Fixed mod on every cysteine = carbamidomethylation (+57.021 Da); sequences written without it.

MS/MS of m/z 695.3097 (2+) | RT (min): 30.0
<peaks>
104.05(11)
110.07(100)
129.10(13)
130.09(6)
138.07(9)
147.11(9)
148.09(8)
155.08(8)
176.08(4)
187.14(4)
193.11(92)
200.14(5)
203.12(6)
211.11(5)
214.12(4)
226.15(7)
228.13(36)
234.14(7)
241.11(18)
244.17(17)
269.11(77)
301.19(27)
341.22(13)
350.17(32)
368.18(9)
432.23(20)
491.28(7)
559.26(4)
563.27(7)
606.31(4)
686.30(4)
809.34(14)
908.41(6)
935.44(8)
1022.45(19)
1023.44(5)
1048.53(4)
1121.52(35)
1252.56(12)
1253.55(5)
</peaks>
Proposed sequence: HMVNVDMMMGPK
Confidence: confident, 99%
Not ruled out: none
Mods: none
Formula: C57H96N16O16S4
Calculated mass: 1388.6073 Da
Mass error: -1.8 ppm
Share of listed intensity explained: 67%
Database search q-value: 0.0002
Observed mass: 1388.605 Da
Order not shown by the fragments: D6-M7
Marked peaks: 104.05 Imm-M; 110.07 Imm-H; 129.10 y1-H2O; 130.09 y1-NH3; 147.11 y1; 155.08 int. GP; 214.12 int. VN; 226.15 y2-H2O; 241.11 a2; 244.17 y2; 269.11 b2; 301.19 y3; 350.17 b3-H2O; 368.18 b3; 432.23 y4; 563.27 y5; 686.30 prec-H2O^2; 809.34 y7; 908.41 y8; 1022.45 y9; 1121.52 y10; 1252.56 y11

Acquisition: The sample comes from Salmo salar. Sample details: material: blood serum. The peptides result from digestion with trypsin. Run on Q Exactive, fragmented with HCD.